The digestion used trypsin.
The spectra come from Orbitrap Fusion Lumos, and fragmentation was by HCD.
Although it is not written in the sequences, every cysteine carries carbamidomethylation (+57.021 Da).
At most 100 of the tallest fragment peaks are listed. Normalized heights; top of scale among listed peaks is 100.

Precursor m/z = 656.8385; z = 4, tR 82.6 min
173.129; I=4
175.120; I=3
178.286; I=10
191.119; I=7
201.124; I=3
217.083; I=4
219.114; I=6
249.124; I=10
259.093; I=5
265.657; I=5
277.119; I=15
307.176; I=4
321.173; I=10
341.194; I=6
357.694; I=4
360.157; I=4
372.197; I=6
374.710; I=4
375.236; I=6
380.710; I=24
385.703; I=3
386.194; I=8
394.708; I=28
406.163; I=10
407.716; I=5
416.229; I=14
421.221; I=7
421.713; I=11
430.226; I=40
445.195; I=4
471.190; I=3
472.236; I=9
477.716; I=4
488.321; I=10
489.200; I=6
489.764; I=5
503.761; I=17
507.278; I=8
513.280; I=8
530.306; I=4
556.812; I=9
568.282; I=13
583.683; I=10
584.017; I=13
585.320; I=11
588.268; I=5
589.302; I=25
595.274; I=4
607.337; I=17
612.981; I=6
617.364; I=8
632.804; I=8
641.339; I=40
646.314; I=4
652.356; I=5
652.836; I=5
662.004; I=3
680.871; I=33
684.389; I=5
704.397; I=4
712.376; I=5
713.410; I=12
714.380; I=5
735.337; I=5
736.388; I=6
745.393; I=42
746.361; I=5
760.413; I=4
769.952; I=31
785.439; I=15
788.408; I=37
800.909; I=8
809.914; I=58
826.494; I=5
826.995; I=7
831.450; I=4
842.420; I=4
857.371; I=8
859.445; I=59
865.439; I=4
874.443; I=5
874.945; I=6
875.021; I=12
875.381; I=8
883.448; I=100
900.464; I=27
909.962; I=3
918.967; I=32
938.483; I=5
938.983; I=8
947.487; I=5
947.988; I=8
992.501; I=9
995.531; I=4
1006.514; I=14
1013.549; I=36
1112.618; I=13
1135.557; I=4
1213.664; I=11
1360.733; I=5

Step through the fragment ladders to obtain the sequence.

A neutral mass of 2623.325 Da follows from the precursor at m/z 656.8385 with charge 4+.

y series, read from the C-terminus, starting from water plus a proton (19.018):
y? 341.194: +322.176 = a stretch that the mass alone does not identify
y? 472.236: +131.042 = M
y? 585.320: +113.084 = L/I
y? 684.389: +99.069 = V
y? 785.439: +101.050 = T
y? 900.464: +115.025 = D
y? 1013.549: +113.085 = L/I
y? 1112.618: +99.069 = V
y? 1213.664: +101.046 = T
y? 1360.733: +147.069 = F
The whole peptide (MH+) lies 1263.60 above the last y ion, matching a stretch that the mass alone does not identify

b series from the N-terminal end, starting value H+ (1.007):
b? 513.280: +512.273 = a stretch that the mass alone does not identify
b? 641.339: +128.059 = Q
b? 788.408: +147.069 = F
b? 859.445: +71.037 = A
b? 1006.514: +147.069 = F
b? 1135.557: +129.043 = E

Between the cleavages of b 1135.557 and y 1360.733, by the precursor mass: 129.05 = E

So far the sequence reads [512.273 Da]QFAFEEFTVLDTVLM[322.176 Da], with masses in place of the unread parts. Mass does not tell L from I, so L stands for either.

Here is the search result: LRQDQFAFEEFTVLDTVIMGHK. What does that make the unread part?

The gap of 512.273 is LRQD, calculated 512.271.
The gap of 322.176 is GHK, calculated 322.175.
Calculated mass 2623.310 Da; observed 2623.325 Da.

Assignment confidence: 0.99
Assignments:
  341.194 y3
  472.236 y4
  585.320 y5
  684.389 y6
  785.439 y7
  900.464 y8
  1013.549 y9
  507.278 y9(2+)
  1112.618 y10
  556.812 y10(2+)
  1213.664 y11
  607.337 y11(2+)
  1360.733 y12
  680.871 y12(2+)
  745.393 y13(2+)
  809.914 y14(2+)
  883.448 y15(2+)
  589.302 y15(3+)
  918.967 y16(2+)
  612.981 y16(3+)
  992.501 y17(2+)
  662.004 y17(3+)
  513.280 b4
  641.339 b5
  321.173 b5(2+)
  788.408 b6
  394.708 b6(2+)
  859.445 b7
  430.226 b7(2+)
  1006.514 b8
  503.761 b8(2+)
  1135.557 b9
  568.282 b9(2+)
  632.804 b10(2+)
  995.531 y9-H2O
  736.388 y13-H2O(2+)
  800.909 y14-H2O(2+)
  874.443 y15-H2O(2+)
  909.962 y16-H2O(2+)
  191.119 b3-NH3(2+)
  385.703 b6-H2O(2+)
  386.194 b6-NH3(2+)
  842.420 b7-NH3
  421.221 b7-H2O(2+)
  421.713 b7-NH3(2+)
  760.413 a6
  831.450 a7
  173.129 int(TV-CO)
  201.124 int(TV)
  217.083 int(DT)
  219.114 int(FA)
  249.124 int(FT)
  259.093 int(EE)
  277.119 int(FE)
  406.163 int(FEE)
  874.945 y15-H2O(2+) iso1